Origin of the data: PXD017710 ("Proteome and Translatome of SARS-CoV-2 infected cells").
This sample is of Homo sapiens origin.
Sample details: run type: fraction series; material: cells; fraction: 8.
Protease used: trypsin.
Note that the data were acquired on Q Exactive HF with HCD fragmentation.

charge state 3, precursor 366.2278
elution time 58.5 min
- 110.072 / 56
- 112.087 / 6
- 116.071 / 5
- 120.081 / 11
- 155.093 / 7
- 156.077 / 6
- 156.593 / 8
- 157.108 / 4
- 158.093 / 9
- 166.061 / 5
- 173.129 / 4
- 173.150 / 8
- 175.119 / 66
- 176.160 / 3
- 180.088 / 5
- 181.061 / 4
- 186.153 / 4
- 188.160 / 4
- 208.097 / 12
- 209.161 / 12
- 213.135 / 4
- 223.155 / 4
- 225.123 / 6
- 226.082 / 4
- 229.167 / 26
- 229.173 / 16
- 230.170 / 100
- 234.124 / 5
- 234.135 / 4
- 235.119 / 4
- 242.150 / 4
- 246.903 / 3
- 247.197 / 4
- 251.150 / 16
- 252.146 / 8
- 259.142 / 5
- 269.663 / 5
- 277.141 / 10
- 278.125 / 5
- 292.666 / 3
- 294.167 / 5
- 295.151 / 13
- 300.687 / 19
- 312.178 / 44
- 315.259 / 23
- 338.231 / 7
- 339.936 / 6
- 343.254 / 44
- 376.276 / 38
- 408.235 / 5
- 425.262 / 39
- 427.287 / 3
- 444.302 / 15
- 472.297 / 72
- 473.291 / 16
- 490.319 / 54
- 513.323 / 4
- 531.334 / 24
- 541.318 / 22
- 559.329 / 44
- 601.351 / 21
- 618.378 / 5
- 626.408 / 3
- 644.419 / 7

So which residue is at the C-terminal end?
R, arginine.

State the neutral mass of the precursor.
From (m/z − 1.00728) × 3 we get 1095.662 Da.

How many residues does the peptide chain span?
The peptide is 7 residues long.

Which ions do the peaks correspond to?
{"y1 +R": 175.119, "y2 +H": 312.178, "y2^2": 156.593, "y3 +L": 425.262, "y3^2": 213.135, "y6^3 +ESI": 252.146, "b1 +[TMT6plex]-L": 343.254, "b2 +E": 472.297, "b3 +S": 559.329, "y1-H2O": 157.108, "y1-NH3": 158.093, "y2-H2O": 294.167, "y2-NH3": 295.151, "y3-NH3": 408.235, "b3-H2O": 541.318, "a1": 315.259, "a2": 444.302, "a3": 531.334, "internal-LH-CO": 223.155, "internal-LH": 251.150, "immonium H": 110.072, "immonium R-NH3": 112.087, "whole tag": 230.170}

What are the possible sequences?
[TMT6plex]-LESILHR
Certainty: 90%
Competing matches: none close